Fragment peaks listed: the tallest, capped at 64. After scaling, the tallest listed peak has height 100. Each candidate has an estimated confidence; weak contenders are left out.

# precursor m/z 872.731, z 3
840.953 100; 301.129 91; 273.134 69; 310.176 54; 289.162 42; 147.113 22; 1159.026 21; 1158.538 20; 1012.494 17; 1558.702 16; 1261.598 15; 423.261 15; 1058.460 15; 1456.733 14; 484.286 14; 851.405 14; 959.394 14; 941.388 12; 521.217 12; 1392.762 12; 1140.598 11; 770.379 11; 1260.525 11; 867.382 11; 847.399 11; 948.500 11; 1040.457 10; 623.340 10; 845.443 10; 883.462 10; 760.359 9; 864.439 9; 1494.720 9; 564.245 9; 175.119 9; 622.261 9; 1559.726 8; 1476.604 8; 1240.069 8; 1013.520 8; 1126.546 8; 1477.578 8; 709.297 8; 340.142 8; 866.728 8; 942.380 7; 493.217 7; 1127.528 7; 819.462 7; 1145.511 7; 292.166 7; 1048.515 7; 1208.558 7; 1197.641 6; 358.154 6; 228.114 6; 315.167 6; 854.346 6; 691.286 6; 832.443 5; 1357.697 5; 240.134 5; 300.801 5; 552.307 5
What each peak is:
mz,ion
147.113,y1
310.176,y2
423.261,y3
552.307,y4
623.340,y5
770.379,y6
883.462,y7
1012.494,y8
1140.598,y9
1158.538,y20^2
1240.069,y21^2
301.129,b2
358.154,b3
521.217,b4
622.261,b5
709.297,b6
959.394,b8
1058.460,b9
1145.511,b10
1260.525,b11
1476.604,b13
867.382,b15^2
292.166,y2-H2O
819.462,y7-CH4SO
340.142,b3-H2O
691.286,b6-H2O
854.346,b7-H2O
941.388,b8-H2O
1040.457,b9-H2O
564.245,b10-H2O^2
273.134,a2
851.405,precursor-CH4SO^3
866.728,precursor-H2O^3
Possible peptides:
#1 HYGYTSYSVSDSEKEIM[Oxidation]AEIYK	99%
Modified residues: oxidation on M17
Calculated mass: 2615.1738 Da
Bond coverage: 19 of 21
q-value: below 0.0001
Protein's organism: Rattus norvegicus
Measured neutral mass: 2615.171 Da
Order not fixed by the main ion series: Y7-S8, S12-E13

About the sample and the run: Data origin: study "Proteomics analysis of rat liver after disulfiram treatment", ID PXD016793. The sample was sourced from Rattus norvegicus. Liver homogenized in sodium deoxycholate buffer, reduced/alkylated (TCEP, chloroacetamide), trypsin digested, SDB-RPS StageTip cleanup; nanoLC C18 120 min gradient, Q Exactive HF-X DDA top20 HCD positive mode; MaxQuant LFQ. Experimental condition: strain: Sprague-Dawley; material: liver; treatment: none (standard diet alone); dose: 0 mg/kg body weight; medium: standard diet; time: 12 weeks. Digest: trypsin. The peptide ions were fragmented by HCD.